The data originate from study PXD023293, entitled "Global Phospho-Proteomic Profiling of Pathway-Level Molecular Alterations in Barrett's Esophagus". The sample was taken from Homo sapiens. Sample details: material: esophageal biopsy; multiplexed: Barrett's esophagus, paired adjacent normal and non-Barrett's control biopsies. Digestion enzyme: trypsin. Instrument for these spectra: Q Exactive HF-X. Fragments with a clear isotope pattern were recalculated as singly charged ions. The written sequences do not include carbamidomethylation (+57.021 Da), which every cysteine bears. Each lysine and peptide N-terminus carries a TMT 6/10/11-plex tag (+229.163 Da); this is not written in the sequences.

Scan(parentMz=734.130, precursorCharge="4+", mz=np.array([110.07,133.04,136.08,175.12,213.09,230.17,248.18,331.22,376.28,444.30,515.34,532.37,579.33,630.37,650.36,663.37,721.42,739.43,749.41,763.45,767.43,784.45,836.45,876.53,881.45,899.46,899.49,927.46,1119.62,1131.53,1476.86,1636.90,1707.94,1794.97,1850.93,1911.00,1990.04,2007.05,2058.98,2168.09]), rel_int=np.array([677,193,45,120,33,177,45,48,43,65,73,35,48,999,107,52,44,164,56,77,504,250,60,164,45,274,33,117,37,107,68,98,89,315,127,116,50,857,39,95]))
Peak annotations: 175.12 is y1, 579.33 is y4, 650.36 is y5, 763.45 is y6, 876.53 is y7, 1119.62 is y9, 1636.90 is y11, 1707.94 is y12, 1794.97 is y13, 2007.05 is y15, 331.22 is b1, 444.30 is b2, 515.34 is b3, 630.37 is b4, 767.43 is b5, 927.46 is b6, 1990.04 is y15-NH3, 749.41 is b5-H2O, 739.43 is a5, 899.46 is a6, 213.09 is int PD, 110.07 is immonium H, 133.04 is immonium C(cam), 136.08 is immonium Y, 230.17 is intact tag
Best match: TIADHCPDSACKQDLLAYLQR (prob. 0.99)
Mods: only the fixed ones
Theoretical neutral mass: 2932.4941 Da
Share of listed intensity explained: 82%
Protein: Catenin alpha-1 (CTNNA1, P35221)
Protein positions: 762-782
Protein's organism: Homo sapiens
Precursor neutral mass: 2932.491 Da